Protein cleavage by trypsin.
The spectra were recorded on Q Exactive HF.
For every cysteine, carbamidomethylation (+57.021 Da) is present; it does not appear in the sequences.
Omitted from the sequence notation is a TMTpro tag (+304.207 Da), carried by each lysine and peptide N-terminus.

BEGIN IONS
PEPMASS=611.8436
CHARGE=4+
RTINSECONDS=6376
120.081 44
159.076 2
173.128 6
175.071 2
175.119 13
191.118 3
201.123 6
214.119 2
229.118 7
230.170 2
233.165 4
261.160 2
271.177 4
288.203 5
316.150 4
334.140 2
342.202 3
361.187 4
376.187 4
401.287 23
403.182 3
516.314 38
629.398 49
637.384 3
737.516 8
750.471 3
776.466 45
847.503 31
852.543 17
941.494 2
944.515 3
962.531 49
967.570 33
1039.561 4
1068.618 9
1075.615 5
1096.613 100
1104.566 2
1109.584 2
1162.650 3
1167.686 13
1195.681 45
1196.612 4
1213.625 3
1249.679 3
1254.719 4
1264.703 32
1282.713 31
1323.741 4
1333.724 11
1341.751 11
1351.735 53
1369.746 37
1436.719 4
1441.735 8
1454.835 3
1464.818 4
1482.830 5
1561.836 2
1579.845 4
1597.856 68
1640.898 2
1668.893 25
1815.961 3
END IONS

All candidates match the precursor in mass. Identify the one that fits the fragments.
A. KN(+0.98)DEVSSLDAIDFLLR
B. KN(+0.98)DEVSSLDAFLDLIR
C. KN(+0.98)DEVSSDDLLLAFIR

Answer: B

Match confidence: 99%
Fragment matches: 120.081 [immonium F]; 173.128 [int SL-CO]; 175.071 [int SS]; 175.119 [y1]; 201.123 [int SL]; 229.118 [int EV]; 233.165 [int FL-CO]; 261.160 [int FL]; 271.177 [y2-NH3]; 288.203 [y2]; 316.150 [int EVS]; 334.140 [int DAF]; 342.202 [int LDL]; 376.187 [int FLD]; 401.287 [y3]; 403.182 [int EVSS]; 516.314 [y4]; 629.398 [y5]; 737.516 [b1]; 776.466 [y6]; 847.503 [y7]; 852.543 [b2]; 944.515 [y8-H2O]; 962.531 [y8]; 967.570 [b3]; 1068.618 [a4]; 1075.615 [y9]; 1096.613 [b4]; 1162.650 [y10]; 1167.686 [a5]; 1195.681 [b5]; 1249.679 [y11]; 1254.719 [a6]; 1264.703 [b6-H2O]; 1282.713 [b6]; 1341.751 [a7]; 1351.735 [b7-H2O]; 1369.746 [b7]; 1454.835 [a8]; 1464.818 [b8-H2O]; 1482.830 [b8]; 1579.845 [b9-H2O]; 1597.856 [b9]; 1640.898 [a10]; 1668.893 [b10]; 1815.961 [b11]